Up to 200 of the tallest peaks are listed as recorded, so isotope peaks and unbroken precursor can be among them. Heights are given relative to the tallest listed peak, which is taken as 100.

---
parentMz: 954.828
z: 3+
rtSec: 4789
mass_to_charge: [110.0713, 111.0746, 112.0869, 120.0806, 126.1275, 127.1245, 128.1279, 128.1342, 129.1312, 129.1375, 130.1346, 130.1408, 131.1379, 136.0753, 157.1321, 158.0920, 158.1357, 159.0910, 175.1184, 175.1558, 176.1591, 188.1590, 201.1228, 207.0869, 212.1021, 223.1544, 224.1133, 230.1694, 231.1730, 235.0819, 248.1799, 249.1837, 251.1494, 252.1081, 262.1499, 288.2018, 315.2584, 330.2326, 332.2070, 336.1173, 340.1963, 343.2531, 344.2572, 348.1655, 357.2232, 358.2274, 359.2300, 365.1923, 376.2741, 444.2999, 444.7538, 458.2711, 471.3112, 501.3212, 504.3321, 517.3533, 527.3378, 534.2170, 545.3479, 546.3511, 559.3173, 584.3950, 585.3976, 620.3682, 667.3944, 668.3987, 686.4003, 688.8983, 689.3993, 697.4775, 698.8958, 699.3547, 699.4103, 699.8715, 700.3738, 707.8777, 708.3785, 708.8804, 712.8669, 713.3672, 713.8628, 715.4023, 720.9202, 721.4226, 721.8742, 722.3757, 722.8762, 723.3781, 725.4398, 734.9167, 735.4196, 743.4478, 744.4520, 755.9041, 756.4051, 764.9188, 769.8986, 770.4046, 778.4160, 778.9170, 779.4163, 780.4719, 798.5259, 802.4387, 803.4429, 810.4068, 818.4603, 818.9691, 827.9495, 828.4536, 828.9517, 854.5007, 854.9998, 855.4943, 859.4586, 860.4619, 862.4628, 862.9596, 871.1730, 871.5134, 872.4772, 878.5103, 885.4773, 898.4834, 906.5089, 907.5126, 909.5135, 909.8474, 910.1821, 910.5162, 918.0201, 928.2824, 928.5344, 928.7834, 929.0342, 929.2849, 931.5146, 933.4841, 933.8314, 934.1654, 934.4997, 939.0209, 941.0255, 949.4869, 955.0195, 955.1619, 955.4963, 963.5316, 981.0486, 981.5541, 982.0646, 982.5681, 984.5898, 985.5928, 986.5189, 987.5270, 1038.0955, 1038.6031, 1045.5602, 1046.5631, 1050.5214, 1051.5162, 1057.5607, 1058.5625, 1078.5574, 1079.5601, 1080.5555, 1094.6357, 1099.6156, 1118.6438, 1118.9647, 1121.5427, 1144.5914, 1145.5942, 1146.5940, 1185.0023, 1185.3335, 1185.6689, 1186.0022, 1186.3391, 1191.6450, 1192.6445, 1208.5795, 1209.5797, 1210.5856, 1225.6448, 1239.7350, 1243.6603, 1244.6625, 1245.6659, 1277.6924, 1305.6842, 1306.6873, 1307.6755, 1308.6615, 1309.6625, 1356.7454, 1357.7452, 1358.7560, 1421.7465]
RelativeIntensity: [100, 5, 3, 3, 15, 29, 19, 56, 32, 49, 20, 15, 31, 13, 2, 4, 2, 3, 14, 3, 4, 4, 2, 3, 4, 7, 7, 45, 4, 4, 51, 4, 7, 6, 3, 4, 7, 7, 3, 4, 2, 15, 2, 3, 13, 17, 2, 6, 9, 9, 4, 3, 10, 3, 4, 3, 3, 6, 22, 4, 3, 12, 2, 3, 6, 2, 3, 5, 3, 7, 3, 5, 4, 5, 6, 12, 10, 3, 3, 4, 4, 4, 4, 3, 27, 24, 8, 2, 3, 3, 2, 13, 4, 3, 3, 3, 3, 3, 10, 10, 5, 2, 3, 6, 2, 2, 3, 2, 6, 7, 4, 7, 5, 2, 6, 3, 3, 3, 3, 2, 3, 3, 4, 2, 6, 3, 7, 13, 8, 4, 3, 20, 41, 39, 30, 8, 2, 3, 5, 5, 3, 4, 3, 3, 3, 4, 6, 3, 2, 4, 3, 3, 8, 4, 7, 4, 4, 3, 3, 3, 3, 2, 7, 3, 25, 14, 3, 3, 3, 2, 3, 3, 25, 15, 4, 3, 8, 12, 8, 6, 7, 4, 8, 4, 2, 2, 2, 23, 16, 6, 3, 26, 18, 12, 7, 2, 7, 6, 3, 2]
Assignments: [(175.12, "y1+"), (288.20, "y2+"), (357.22, "y3+"), (458.27, "y4+"), (559.32, "y5+"), (715.40, "y7+"), (802.44, "y8+"), (1050.52, "y10+"), (1208.58, "y12+"), (343.25, "b1+"), (444.30, "b2+"), (545.35, "b3+"), (743.45, "b5+"), (906.51, "b6+"), (963.53, "b7+"), (1078.56, "b8+"), (1191.65, "b9+"), (1305.68, "b10+"), (721.87, "b11++"), (778.42, "b12++"), (827.95, "b13++"), (158.09, "y1-NH3+"), (340.20, "y3-NH3+"), (885.48, "y9-CH4SO+"), (986.52, "y10-CH4SO+"), (1057.56, "y11-CH4SO+"), (1144.59, "y12-CH4SO+"), (1243.66, "y13-CH4SO+"), (1356.75, "y14-CH4SO+"), (527.34, "b3-H2O+"), (725.44, "b5-H2O+"), (712.87, "b11-H2O++"), (713.37, "b11-NH3++"), (769.90, "b12-NH3++"), (862.46, "b14-H2O++"), (862.96, "b14-NH3++"), (315.26, "a1+"), (517.35, "a3+"), (878.51, "a6+"), (1277.69, "a10+"), (336.12, "int(YGD)"), (365.19, "int(LNH)"), (534.22, "int(PTYGD)"), (110.07, "imm(H)"), (112.09, "imm(R-NH3)"), (136.08, "imm(Y)"), (230.17, "whole tag"), (126.13, "reporter ion"), (127.12, "reporter ion"), (128.13, "reporter ion"), (128.13, "reporter ion"), (129.13, "reporter ion"), (129.14, "reporter ion"), (130.13, "reporter ion"), (130.14, "reporter ion"), (131.14, "reporter ion"), (111.07, "imm(H) M+1"), (231.17, "whole tag M+1"), (344.26, "b1+ M+1"), (546.35, "b3+ M+1"), (713.86, "b11-NH3++ M+1"), (722.38, "b11++ M+1"), (722.88, "b11++ M+2"), (723.38, "b11++ M+3"), (744.45, "b5+ M+1"), (770.40, "b12-NH3++ M+1"), (778.92, "b12++ M+1"), (779.42, "b12++ M+2"), (803.44, "y8+ M+1"), (828.45, "b13++ M+1"), (828.95, "b13++ M+2"), (907.51, "b6+ M+1"), (987.53, "y10-CH4SO+ M+1"), (1051.52, "y10+ M+1"), (1058.56, "y11-CH4SO+ M+1"), (1079.56, "b8+ M+1"), (1080.56, "b8+ M+2"), (1145.59, "y12-CH4SO+ M+1"), (1146.59, "y12-CH4SO+ M+2"), (1192.64, "b9+ M+1"), (1209.58, "y12+ M+1"), (1210.59, "y12+ M+2"), (1244.66, "y13-CH4SO+ M+1"), (1245.67, "y13-CH4SO+ M+2"), (1306.69, "b10+ M+1"), (1357.75, "y14-CH4SO+ M+1"), (1358.76, "y14-CH4SO+ M+2")]
Assignment: (tmt)-LTTPTYGDLNHLVSATM(ox)SGVTTS(-h2o)LR (0.75); (tmt)-LTTPTYGDLNHLVSATM(ox)SGVTT(-h2o)SLR (0.05); (tmt)-LTTPTYGDLNHLVSATM(ox)SGVT(-h2o)TSLR (0.05)
Organism: Mus musculus

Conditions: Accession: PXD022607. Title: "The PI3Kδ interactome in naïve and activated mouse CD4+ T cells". This sample is of Mus musculus origin. Digestion: trypsin. Setup: Q Exactive Plus, HCD.